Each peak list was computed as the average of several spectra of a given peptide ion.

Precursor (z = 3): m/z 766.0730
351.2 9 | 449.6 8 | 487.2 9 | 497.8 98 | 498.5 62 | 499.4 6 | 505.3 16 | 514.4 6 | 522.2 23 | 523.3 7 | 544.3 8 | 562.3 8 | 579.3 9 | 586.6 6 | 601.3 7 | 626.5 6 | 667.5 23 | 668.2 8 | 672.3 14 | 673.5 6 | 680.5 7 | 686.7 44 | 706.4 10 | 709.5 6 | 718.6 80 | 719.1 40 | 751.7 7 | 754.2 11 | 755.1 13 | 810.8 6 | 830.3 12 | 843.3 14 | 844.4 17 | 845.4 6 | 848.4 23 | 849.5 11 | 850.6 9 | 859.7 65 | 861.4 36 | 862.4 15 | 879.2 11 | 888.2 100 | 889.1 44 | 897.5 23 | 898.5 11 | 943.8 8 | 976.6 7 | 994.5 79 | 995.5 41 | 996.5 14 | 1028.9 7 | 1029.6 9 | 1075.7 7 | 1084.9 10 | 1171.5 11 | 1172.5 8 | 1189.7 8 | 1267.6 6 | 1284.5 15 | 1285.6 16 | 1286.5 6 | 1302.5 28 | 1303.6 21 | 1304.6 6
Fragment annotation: 601.3 y6 | 672.3 y7 | 897.5 y9 | 994.5 y10 | 497.8 y10^2+ | 626.5 y13^2+ | 718.6 y15^2+ | 810.8 y17^2+ | 859.7 y18^2+ | 888.2 y19^2+ | 667.5 y21^3+ | 1028.9 y22^2+ | 686.7 y22^3+ | 522.2 b5 | 579.3 b6 | 861.4 b9 | 1302.5 b14 | 848.4 b18^2+ | 1075.7 b23^2+ | 976.6 y10-H2O | 709.5 y15-H2O^2+ | 562.3 b6-NH3 | 843.3 b9-H2O | 844.4 b9-NH3 | 1171.5 b13-H2O | 1285.6 b14-NH3 | 845.4 b9-NH3 isotope | 862.4 b9 isotope | 898.5 y9 isotope | 995.5 y10 isotope | 1286.5 b14-NH3 isotope | 1303.6 b14 isotope
Top candidate: Q(-17.03)KGPQGPGQPSGSLPPKASPQAAK
Conf.: secure
Other contenders: nothing close
Calculated monoisotopic mass: 2295.1971 Da | Intensity explained: 68% | Backbone bonds with an ion: 12 of 23 | Source protein: Protein bassoon (Bsn, O88778) | Position in protein: 552-575 | Species: Rattus norvegicus | Order taken from the database: Q1-K2, P4-Q5, G8-Q9, P10-S11, G12-L14, P16-K17, S19-A23

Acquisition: This sample is of Rattus norvegicus origin. Fragmented by CID. Fragments were measured at unit resolution, so match them within 0.5 m/z.